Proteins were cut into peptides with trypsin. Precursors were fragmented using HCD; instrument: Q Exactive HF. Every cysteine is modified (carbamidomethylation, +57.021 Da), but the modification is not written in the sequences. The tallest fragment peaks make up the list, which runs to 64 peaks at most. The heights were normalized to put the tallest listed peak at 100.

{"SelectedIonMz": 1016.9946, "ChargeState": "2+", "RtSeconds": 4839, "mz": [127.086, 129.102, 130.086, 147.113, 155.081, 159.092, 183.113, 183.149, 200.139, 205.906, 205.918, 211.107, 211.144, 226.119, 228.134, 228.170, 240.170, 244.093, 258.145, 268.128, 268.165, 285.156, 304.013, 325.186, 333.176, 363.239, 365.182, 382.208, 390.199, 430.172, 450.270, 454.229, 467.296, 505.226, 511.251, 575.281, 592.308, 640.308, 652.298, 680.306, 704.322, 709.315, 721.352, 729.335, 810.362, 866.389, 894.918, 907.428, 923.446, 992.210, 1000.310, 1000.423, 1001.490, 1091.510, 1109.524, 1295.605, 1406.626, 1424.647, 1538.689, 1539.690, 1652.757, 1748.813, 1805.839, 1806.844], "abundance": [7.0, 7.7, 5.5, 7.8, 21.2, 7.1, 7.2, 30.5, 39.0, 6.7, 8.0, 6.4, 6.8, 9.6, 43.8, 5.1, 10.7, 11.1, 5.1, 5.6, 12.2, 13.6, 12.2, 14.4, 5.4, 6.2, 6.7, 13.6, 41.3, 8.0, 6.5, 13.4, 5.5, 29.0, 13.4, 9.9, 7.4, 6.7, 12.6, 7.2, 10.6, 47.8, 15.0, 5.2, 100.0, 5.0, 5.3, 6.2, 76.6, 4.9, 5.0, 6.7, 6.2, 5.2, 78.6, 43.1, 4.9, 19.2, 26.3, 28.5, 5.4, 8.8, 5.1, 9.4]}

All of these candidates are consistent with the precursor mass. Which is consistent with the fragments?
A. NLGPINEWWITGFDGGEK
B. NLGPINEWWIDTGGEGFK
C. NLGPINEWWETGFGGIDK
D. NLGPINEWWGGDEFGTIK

Candidate A. Match counts for b and y ions: 17 for A, 12 for B, 11 for C and 11 for D.

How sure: very strong, 99%
Annotated peaks:
y1+ 147.113
y3+ 333.176
y4+ 390.199
y5+ 505.226
y6+ 652.298
y7+ 709.315
y8+ 810.362
y9+ 923.446
y10+ 1109.524
y11+ 1295.605
y12+ 1424.647
y13+ 1538.689
y15+ 1748.813
y16+ 1805.839
b2+ 228.134
b3+ 285.156
b4+ 382.208
y1-H2O+ 129.102
y1-NH3+ 130.086
y2-H2O+ 258.145
y10-H2O+ 1091.510
y12-H2O+ 1406.626
y16-NH3++ 894.918
b2-NH3+ 211.107
b3-NH3+ 268.128
b4-NH3+ 365.182
b6-NH3+ 592.308
b7-NH3+ 721.352
b8-NH3+ 907.428
a2+ 200.139
internal GP-CO 127.086
internal GP 155.081
internal PI-CO 183.149
internal PI 211.144
internal NE 244.093
internal LGP 268.165
internal PIN 325.186
internal NEW 430.172
internal PINE 454.229
internal PINEW 640.308
imm(W) 159.092
y13+ isotope 1539.690
y16+ isotope 1806.844